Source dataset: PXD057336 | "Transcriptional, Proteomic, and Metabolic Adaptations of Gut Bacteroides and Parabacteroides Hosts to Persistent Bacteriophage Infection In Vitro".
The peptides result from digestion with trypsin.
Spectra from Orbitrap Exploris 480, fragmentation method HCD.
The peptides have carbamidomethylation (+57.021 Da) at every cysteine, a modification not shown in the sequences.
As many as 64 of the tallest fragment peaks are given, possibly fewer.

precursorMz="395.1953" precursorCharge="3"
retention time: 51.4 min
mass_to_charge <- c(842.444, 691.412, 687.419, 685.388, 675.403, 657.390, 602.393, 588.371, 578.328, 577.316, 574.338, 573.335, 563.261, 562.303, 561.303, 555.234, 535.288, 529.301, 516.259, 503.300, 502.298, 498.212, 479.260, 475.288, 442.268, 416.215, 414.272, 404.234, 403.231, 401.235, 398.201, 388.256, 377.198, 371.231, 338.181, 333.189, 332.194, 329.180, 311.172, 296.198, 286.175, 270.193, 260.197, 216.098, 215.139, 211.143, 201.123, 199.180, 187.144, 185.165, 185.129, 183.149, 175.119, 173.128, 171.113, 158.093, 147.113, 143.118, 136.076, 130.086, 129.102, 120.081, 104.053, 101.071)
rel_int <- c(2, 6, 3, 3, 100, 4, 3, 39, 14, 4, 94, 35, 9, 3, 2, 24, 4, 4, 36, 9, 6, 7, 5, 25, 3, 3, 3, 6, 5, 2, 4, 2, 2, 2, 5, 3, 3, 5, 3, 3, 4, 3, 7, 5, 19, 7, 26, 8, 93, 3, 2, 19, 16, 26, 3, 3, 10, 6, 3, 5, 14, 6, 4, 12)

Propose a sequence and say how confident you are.
1. RLMDIGCYR - very strong

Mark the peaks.
104.053: M immonium, 136.076: Y immonium, 158.093: y1-NH3, 175.119: y1, 201.123: b3^2+, 270.193: b2, 338.181: y2, 401.235: b3, 498.212: y3, 516.259: b4, 555.234: y4
Likely also present: TIAVLDR (2+, m/z 394.24): 215.139: b2, 286.175: b3, 403.231: y3, 502.298: y4, 573.335: y5